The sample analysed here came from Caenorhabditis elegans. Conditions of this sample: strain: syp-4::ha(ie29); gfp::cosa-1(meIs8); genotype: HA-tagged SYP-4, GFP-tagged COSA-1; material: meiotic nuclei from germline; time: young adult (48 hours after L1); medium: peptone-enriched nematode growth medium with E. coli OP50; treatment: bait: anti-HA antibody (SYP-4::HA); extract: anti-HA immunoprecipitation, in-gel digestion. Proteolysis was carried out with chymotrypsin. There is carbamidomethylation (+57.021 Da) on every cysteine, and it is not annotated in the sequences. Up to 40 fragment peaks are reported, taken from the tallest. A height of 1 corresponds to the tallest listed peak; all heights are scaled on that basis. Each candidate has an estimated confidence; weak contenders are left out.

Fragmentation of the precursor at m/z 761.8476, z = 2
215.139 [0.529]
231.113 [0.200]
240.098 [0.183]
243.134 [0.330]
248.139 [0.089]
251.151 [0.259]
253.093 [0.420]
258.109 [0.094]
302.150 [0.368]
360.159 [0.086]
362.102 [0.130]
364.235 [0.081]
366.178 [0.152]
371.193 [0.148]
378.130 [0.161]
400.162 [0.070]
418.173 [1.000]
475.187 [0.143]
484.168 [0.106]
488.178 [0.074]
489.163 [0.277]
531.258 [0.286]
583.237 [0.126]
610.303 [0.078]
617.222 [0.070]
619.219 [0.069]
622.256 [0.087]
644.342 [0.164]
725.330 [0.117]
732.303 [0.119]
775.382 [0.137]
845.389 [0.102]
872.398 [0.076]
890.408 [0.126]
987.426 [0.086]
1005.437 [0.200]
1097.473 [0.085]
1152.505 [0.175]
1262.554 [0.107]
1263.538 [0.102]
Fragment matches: 418.173 = y3 +HDF, 531.258 = y4 +L, 644.342 = y5 +L, 775.382 = y6 +M, 890.408 = y7 +D, 1005.437 = y8 +D, 1152.505 = y9 +F, 243.134 = b2 +IE, 371.193 = b3 +Q, 400.162 = y3-18, 872.398 = y7-18, 987.426 = y8-18, 1262.554 = y10-18, 1263.538 = y10-17, 215.139 = a2, 240.098 = internal EQ-18, 251.151 = internal LH, 253.093 = internal HD, 258.109 = internal EQ, 360.159 = internal DML, 362.102 = internal DDM, 364.235 = internal LLH, 366.178 = internal LHD, 378.130 = internal FDD, 475.187 = internal DDML
ID: IEQFDDMLLHDF
Confidence: firm
Error: -0.2 ppm
Matched intensity: 73%
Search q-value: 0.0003
Protein: Alanine--glyoxylate aminotransferase 2, mitochondrial (CELE_T09B4.8, O02158)
Residues: 204-215
Species: Caenorhabditis elegans
Residues the ladder does not order: I1-E2, H10-F12